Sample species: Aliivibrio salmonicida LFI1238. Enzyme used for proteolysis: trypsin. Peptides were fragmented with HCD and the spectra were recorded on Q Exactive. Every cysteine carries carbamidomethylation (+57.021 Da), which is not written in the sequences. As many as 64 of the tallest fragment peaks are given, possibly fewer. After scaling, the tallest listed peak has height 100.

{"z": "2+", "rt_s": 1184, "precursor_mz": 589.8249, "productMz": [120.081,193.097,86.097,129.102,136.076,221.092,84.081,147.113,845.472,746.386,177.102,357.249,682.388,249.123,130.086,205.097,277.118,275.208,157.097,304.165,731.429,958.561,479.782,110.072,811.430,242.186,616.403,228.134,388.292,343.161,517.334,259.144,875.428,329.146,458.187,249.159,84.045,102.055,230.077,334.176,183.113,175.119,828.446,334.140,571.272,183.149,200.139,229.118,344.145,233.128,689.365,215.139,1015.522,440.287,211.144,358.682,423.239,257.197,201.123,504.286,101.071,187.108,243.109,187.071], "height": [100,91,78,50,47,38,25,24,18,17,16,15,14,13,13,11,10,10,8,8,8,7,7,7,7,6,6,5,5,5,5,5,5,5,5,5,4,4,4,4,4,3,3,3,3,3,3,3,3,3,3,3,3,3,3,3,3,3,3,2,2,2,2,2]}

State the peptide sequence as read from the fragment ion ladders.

In neutral form, the 2+ precursor at m/z 589.8249 has a mass of 1177.635 Da.

Series: y; read from: C-terminus; start: water plus a proton (19.018):
y1 147.113: +128.095 = K
y2 275.208: +128.095 = K
y3 388.292: +113.084 = L/I
y4 517.334: +129.042 = E
y5 616.403: +99.069 = V
y6 731.429: +115.026 = D
y7 845.472: +114.043 = N
y8 958.561: +113.089 = L/I
Remainder from the last y ion to MH+: 220.08 = a gap that may be G + Y (this step gives no order)

The b series goes from the N-terminus, and its starting value is a proton (1.007):
b2 221.092: +220.085 = a gap that may be G + Y (this step gives no order)
b3 334.176: +113.084 = L/I

These steps get as far as (220.085 Da)LNDVELKK, leaving the gaps open. Read L as L or I.

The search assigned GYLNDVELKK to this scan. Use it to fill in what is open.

- GY: calculated 220.085, observed 220.085
The whole peptide comes to 1177.634 Da, against 1177.635 measured.

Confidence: 0.99
Identified fragments: 84.045 = immonium E-H2O; 84.081 = immonium K-NH3; 86.097 = immonium L/I; 102.055 = immonium E; 129.102 = y1-H2O; 130.086 = y1-NH3; 136.076 = immonium Y; 147.113 = y1; 193.097 = a2; 200.139 = internal LN-CO; 201.123 = internal VE-CO; 221.092 = b2; 228.134 = internal LN; 229.118 = internal VE; 230.077 = internal ND; 242.186 = internal LK; 257.197 = y2-H2O; 275.208 = y2; 329.146 = internal NDV; 334.176 = b3; 343.161 = internal LND; 344.145 = internal DVE; 388.292 = y3; 423.239 = y7++; 458.187 = internal NDVE; 479.782 = y8++; 517.334 = y4; 616.403 = y5; 731.429 = y6; 828.446 = y7-NH3; 845.472 = y7; 958.561 = y8
Probably co-isolated: VGFEGGQM[+15.9949]PLK/2 at m/z 589.80, with 157.097 = b2; 304.165 = b3; 357.249 = y3; 504.286 = y4; 689.365 = y6; 746.386 = y7; 875.428 = y8